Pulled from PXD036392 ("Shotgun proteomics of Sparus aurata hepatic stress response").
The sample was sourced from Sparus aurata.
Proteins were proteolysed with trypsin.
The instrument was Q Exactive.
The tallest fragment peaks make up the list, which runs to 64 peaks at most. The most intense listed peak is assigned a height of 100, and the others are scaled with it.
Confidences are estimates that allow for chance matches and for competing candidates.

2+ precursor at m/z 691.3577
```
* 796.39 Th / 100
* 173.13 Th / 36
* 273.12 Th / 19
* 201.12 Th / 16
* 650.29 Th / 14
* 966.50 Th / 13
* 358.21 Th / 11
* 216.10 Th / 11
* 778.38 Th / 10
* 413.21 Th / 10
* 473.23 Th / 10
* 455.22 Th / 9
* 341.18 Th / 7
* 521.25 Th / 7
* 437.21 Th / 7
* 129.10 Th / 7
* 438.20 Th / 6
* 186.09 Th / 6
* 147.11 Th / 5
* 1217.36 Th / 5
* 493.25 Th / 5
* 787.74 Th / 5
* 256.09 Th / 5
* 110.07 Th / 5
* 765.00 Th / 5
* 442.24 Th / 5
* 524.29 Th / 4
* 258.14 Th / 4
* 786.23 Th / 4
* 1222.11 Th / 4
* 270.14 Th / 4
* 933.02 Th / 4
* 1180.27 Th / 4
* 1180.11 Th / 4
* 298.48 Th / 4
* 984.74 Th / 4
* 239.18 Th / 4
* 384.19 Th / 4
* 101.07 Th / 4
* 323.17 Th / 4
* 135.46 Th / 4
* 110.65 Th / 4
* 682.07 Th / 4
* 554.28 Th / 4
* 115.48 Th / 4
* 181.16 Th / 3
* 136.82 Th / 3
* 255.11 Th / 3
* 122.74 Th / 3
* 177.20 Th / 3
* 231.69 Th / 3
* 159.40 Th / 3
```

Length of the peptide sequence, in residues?
A total of 13 residues.

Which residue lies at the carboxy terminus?
Lysine, symbol K.

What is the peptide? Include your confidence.
SLSQGIPSAQHEK
Confidence in the match: very strong, 99%
Runners-up: nothing close

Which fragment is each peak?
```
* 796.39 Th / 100 y(7)
* 173.13 Th / 36 a(2)
* 273.12 Th / 19 internal SQG
* 201.12 Th / 16 b(2)
* 650.29 Th / 14 internal PSAQHE
* 966.50 Th / 13 y(9)
* 358.21 Th / 11 unknown
* 216.10 Th / 11 internal SQ
* 778.38 Th / 10 y(7)-H2O
* 413.21 Th / 10 y(3)
* 473.23 Th / 10 b(5)
* 455.22 Th / 9 b(5)-H2O
* 341.18 Th / 7 unknown
* 521.25 Th / 7 internal PSAQH
* 437.21 Th / 7 unknown
* 129.10 Th / 7 y(1)-H2O
* 438.20 Th / 6 unknown
* 186.09 Th / 6 internal QG
* 147.11 Th / 5 y(1)
* 1217.36 Th / 5 unknown
* 493.25 Th / 5 unknown
* 787.74 Th / 5 unknown
* 256.09 Th / 5 unknown
* 110.07 Th / 5 immonium H
* 765.00 Th / 5 unknown
* 442.24 Th / 5 unknown
* 524.29 Th / 4 unknown
* 258.14 Th / 4 y(2)-H2O
* 786.23 Th / 4 unknown
* 1222.11 Th / 4 unknown
* 270.14 Th / 4 b(3)-H2O
* 933.02 Th / 4 unknown
* 1180.27 Th / 4 unknown
* 1180.11 Th / 4 unknown
* 298.48 Th / 4 unknown
* 984.74 Th / 4 unknown
* 239.18 Th / 4 unknown
* 384.19 Th / 4 internal PSAQ
* 101.07 Th / 4 immonium Q
* 323.17 Th / 4 unknown
* 135.46 Th / 4 unknown
* 110.65 Th / 4 unknown
* 682.07 Th / 4 unknown
* 554.28 Th / 4 unknown
* 115.48 Th / 4 unknown
* 181.16 Th / 3 unknown
* 136.82 Th / 3 unknown
* 255.11 Th / 3 internal SQG-H2O
* 122.74 Th / 3 unknown
* 177.20 Th / 3 unknown
* 231.69 Th / 3 unknown
* 159.40 Th / 3 unknown
```

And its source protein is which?
Very long-chain specific acyl-CoA dehydrogenase, mitochondrial (ACADVL, A0A671WET0), residues 593 to 605.

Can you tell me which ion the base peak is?
m/z 796.39 corresponds to y(7), i.e. the last 7 residues (PSAQHEK), charge 1+.